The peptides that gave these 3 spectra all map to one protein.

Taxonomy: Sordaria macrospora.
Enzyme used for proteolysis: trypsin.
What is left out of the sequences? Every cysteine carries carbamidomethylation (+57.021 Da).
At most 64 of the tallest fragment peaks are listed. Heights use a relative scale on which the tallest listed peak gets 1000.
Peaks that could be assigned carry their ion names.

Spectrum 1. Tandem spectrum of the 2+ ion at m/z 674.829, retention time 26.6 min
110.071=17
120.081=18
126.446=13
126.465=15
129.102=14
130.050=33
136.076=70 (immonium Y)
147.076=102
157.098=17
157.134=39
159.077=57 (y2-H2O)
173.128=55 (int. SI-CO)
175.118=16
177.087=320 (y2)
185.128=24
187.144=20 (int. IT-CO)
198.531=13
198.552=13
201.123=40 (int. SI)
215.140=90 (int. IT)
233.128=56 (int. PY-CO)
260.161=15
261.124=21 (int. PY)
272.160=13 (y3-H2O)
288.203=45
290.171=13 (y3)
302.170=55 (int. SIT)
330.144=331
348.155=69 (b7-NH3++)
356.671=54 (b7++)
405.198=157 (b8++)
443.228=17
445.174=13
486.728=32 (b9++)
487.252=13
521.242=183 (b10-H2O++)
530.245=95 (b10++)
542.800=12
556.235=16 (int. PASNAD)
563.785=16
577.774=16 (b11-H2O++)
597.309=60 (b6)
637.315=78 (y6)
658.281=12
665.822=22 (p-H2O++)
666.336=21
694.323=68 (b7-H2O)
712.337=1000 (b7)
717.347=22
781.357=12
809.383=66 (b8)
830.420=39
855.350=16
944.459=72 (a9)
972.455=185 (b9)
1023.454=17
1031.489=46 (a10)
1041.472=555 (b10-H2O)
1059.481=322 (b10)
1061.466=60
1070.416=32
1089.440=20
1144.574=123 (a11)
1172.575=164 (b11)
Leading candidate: RPASNADPYSITG, 99%

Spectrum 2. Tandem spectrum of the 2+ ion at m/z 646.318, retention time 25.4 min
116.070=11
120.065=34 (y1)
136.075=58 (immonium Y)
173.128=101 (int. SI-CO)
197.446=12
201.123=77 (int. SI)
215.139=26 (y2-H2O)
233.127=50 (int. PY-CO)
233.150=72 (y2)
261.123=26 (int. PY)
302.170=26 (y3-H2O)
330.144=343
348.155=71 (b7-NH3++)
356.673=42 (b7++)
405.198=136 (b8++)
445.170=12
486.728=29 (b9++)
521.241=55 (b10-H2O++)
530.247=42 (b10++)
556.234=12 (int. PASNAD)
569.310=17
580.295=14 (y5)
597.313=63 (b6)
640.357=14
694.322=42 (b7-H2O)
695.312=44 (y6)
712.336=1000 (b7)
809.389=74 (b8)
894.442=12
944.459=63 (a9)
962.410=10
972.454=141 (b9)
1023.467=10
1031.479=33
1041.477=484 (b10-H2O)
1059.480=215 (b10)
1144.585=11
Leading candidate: RPASNADPYSIT, 99%

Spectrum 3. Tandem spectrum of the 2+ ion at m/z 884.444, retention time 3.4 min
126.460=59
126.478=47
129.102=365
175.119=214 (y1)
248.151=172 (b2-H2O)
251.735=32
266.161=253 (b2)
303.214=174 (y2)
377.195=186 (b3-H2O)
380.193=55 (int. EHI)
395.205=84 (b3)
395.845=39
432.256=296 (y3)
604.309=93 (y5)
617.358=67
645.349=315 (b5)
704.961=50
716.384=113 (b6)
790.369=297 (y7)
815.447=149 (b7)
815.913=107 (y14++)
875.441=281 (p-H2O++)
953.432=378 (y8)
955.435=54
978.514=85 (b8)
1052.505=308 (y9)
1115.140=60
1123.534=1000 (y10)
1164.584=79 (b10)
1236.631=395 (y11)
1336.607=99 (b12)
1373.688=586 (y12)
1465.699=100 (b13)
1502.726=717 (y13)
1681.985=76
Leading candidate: HKEHIAVYGEGN[+0.9840]EKR, 99%

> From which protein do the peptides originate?
Glutamine synthetase (SMACR_09041, A0A8S8ZJC2).

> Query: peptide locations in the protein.
HKEHIAVYGEGNEKR (284-298), RPASNADPYSIT (340-351), RPASNADPYSITG (340-352).

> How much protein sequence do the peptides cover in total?
28 of 368 residues (8%).